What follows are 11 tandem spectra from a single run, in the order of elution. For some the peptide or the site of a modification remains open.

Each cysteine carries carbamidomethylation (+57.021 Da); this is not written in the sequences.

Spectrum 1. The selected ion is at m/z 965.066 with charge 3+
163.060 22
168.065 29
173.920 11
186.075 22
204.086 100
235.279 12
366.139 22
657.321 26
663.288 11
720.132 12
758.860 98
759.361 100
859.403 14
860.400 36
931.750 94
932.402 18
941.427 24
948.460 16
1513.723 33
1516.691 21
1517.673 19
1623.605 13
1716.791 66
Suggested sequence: no reliable match

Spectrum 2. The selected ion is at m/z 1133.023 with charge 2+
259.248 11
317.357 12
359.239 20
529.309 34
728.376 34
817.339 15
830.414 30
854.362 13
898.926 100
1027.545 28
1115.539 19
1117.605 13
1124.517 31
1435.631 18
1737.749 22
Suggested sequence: unidentified

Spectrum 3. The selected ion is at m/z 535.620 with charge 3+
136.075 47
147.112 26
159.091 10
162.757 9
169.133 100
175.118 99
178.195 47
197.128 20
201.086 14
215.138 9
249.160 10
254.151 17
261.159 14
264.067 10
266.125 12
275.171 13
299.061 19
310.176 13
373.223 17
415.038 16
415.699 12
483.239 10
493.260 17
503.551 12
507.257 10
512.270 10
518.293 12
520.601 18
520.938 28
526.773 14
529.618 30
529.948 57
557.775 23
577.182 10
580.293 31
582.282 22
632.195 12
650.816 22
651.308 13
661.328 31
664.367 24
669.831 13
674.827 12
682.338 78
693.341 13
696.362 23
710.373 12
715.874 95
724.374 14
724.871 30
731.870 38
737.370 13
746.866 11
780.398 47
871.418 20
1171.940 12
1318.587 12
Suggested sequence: none found

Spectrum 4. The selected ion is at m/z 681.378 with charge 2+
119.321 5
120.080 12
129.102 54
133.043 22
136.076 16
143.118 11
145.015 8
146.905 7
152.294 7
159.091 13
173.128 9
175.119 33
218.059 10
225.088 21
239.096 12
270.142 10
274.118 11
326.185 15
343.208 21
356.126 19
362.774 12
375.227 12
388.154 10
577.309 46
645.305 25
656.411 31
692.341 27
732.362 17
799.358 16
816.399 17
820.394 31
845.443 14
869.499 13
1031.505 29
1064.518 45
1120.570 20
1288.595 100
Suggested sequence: no peptide assigned

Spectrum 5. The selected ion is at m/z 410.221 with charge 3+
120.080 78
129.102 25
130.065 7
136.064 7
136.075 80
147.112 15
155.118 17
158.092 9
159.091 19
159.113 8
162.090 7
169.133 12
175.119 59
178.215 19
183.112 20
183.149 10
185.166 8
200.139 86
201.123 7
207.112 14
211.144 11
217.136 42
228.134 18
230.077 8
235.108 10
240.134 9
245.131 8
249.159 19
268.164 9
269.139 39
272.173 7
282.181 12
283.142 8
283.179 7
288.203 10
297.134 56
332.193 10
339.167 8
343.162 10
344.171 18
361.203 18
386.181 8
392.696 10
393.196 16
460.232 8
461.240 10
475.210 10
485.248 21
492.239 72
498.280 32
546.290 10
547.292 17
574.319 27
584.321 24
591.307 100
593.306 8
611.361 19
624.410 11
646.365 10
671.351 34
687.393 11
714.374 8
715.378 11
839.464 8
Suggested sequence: no reliable match

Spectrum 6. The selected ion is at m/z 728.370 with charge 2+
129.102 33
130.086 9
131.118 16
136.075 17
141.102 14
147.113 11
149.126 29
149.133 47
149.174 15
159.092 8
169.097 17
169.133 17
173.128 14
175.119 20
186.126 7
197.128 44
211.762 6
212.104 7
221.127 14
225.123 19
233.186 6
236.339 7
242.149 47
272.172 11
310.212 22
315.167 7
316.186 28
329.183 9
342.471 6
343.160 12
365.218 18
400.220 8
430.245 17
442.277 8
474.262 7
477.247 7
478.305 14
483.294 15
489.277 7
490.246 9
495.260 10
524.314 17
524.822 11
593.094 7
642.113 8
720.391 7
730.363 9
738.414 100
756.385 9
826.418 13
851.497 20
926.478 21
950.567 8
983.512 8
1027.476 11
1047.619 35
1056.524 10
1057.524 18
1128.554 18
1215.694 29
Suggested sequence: SLQAMVAHELSNR
Confidence: 0.55
Ion assignments:
a2	173.128
y1	175.119
b3	329.183
b4	400.220
y4	489.277
y7	826.418
y9	1056.524
Probable second peptide in the scan: LQPAPVIPSAPAAPK [z=2] - y1 147.113, b2 242.149, y5 483.294, y8 738.414, y9 851.497, y10 950.567, y11 1047.619

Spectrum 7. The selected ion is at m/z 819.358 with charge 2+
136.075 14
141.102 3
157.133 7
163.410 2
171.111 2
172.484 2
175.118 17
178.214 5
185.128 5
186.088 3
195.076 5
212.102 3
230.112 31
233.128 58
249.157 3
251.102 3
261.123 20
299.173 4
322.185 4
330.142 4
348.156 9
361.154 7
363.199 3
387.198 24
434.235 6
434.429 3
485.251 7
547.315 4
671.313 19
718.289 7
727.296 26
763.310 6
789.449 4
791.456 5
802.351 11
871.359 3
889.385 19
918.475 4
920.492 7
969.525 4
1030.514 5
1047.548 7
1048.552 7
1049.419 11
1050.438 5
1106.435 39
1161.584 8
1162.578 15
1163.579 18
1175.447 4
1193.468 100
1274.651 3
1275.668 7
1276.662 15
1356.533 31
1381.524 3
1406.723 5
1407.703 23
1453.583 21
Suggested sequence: unidentified
Part of the spectrum fits: TQMLDQEELLASTR [z=2] - y1 175.118, b2 230.112, b3 361.154, y3 363.199, y4 434.235, y7 789.449, y11 1274.651

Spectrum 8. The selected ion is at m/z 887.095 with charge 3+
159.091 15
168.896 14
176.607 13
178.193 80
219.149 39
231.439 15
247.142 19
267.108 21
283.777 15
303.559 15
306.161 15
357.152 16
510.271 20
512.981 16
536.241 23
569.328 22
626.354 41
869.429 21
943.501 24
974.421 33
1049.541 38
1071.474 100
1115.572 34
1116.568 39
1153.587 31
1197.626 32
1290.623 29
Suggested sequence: FVLSGNLHGGSVVASYPFDDSPEHK
Confidence: 0.60
Ion assignments:
a2	219.149
b2	247.142
y4	510.271
y9^2	536.241
y8	974.421
y9	1071.474

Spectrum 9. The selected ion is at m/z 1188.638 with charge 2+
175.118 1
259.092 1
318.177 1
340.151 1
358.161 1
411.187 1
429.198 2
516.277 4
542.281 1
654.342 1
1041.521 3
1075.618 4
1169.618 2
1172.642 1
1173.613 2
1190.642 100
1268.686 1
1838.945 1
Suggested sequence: no reliable match

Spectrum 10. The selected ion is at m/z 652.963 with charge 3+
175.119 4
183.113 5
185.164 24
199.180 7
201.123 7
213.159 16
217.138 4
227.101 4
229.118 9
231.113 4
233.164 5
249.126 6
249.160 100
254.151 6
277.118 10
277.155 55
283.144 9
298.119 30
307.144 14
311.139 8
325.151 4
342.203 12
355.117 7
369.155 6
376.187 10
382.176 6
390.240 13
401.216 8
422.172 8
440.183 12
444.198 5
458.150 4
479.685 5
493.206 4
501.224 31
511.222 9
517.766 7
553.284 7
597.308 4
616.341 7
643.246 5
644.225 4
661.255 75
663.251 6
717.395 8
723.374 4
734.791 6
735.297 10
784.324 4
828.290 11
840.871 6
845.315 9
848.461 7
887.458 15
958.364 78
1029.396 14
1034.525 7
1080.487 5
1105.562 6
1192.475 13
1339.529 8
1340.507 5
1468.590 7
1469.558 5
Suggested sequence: unassigned

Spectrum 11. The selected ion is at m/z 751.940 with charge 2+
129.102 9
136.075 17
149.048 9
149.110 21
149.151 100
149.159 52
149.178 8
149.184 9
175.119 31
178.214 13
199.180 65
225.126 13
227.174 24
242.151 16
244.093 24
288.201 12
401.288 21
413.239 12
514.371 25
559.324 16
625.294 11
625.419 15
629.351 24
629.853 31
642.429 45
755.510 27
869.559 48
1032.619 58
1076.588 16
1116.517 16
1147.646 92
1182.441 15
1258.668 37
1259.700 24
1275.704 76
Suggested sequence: none found
Part of the spectrum fits: ILQDYNLQILLR [z=2] - y1 175.119, b2 227.174, y2 288.201, y3 401.288, y4 514.371, y5 642.429, y6 755.510, y7 869.559, y8 1032.619, y9 1147.646, y10 1275.704

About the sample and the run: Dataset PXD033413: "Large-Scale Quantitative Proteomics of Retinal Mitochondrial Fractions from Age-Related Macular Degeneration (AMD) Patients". Sample origin: Homo sapiens. The proteins had been digested by trypsin. Instrument = Orbitrap Fusion Lumos.